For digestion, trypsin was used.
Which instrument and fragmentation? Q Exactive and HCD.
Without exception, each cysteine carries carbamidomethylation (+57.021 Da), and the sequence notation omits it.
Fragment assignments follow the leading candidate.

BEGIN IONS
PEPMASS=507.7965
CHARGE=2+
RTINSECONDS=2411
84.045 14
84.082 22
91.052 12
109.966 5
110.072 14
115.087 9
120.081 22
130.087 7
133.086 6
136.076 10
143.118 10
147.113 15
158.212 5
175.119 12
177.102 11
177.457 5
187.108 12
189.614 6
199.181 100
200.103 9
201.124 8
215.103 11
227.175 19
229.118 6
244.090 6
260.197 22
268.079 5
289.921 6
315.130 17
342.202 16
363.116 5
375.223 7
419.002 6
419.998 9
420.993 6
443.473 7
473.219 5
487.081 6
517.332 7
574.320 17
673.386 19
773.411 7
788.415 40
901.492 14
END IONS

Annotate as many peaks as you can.
84.05 [imm. Q-NH3]; 84.08 [imm. K-NH3]; 130.09 [y1-NH3]; 147.11 [y1]; 187.11 [internal DV-CO]; 199.18 [a2]; 200.10 [internal AQ]; 201.12 [internal LD-CO]; 215.10 [internal DV]; 227.18 [b2]; 229.12 [internal LD]; 260.20 [y2]; 315.13 [internal AQD]; 342.20 [b3]; 375.22 [y3]; 574.32 [y5]; 673.39 [y6]; 788.42 [y7]; 901.49 [y8]

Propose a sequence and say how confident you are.
ILDVAQDLK
Est. probability: 0.99

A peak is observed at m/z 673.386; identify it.
For m/z 673.386, the assignment is y6: the last 6 residues (VAQDLK), charge 1+.